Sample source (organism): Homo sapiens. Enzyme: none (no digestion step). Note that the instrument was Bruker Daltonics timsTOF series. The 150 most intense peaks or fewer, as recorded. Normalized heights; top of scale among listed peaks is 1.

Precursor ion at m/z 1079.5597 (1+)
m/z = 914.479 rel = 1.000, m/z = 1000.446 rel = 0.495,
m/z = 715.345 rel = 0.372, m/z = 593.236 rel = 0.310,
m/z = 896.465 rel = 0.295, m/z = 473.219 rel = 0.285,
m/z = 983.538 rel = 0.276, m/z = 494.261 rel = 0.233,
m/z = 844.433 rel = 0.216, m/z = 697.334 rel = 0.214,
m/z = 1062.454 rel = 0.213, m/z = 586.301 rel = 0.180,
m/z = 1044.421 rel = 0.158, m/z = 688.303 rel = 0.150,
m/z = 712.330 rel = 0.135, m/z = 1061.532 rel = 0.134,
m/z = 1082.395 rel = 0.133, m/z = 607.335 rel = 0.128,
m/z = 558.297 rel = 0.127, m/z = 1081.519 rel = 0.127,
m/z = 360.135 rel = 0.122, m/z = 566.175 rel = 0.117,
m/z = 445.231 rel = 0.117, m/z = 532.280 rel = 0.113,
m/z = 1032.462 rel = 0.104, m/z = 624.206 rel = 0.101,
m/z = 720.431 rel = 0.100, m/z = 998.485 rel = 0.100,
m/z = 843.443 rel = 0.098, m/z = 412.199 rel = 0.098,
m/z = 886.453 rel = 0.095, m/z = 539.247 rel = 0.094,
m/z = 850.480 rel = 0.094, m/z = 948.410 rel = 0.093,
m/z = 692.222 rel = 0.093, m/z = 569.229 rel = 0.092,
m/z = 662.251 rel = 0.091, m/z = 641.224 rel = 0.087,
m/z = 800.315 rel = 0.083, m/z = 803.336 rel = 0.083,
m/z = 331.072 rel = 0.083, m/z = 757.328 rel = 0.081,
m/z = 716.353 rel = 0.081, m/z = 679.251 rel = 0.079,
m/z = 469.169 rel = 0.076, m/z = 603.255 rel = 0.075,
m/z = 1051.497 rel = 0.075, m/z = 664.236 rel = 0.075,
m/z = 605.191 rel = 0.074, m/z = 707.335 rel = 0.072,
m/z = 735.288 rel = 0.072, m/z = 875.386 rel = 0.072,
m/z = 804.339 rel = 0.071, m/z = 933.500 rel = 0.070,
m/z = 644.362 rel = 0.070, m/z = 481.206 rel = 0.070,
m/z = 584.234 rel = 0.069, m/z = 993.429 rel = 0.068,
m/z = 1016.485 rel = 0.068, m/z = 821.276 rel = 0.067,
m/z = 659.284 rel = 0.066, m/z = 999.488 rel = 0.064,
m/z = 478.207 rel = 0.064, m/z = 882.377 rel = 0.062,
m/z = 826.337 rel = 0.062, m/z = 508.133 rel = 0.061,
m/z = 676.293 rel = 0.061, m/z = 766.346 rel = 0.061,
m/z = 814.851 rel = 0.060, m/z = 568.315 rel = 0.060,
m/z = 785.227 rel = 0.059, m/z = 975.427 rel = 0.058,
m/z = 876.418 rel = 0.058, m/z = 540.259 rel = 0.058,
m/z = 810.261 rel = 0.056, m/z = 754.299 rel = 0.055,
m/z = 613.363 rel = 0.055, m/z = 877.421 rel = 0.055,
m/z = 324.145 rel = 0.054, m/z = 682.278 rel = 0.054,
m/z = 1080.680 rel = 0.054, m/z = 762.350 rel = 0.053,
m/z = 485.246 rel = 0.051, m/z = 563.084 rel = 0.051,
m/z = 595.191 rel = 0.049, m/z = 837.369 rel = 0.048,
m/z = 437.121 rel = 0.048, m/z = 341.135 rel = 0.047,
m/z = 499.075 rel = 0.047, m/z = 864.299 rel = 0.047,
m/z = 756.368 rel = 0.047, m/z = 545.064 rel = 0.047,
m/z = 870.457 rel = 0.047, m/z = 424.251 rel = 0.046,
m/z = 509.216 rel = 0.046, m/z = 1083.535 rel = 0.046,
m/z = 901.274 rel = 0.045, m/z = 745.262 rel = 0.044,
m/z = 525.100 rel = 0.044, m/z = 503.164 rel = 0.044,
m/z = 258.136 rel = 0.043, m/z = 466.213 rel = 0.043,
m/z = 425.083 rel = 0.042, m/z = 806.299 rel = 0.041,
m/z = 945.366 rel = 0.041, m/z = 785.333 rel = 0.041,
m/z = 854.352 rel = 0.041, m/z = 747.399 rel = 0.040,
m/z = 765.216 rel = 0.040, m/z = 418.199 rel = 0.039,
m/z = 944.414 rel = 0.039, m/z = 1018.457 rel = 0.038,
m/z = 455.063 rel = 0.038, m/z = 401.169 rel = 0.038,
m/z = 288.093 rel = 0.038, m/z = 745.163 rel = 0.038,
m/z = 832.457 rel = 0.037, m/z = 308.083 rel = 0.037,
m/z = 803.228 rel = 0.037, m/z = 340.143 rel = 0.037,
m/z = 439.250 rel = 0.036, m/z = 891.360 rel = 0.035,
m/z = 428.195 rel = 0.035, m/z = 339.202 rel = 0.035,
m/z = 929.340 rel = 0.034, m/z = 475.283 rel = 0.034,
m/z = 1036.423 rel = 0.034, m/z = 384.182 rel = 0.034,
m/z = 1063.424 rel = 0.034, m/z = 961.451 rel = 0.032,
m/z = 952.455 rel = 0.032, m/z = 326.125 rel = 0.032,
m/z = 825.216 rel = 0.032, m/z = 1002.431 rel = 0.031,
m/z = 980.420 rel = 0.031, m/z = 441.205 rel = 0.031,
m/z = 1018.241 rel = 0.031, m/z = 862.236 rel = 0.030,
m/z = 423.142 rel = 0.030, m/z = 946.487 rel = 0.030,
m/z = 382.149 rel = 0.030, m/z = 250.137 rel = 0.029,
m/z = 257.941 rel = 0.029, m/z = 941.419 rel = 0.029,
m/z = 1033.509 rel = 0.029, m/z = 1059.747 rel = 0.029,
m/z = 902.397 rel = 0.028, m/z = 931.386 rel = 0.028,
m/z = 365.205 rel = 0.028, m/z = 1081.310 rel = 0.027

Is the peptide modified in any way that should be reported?
No modifications to list.

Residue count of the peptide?
Number of residues: 9.

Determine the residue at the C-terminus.
It is phenylalanine (F).

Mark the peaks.
b3+ = 360.14, y3+ = 365.21, a4+ = 445.23, b4+ = 473.22, y4+ = 494.26, b5+ = 586.30, y5+ = 607.34, b6-H2O+ = 697.33, b6+ = 715.35, b6+ isotope = 716.35, y6+ = 720.43, y7-NH3+ = 832.46, b7+ = 843.44, b8-H2O+ = 896.47, b8+ = 914.48, y8-NH3+ = 961.45, p-H2O+ = 1061.53

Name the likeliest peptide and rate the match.
1. TEEILEKAF: secure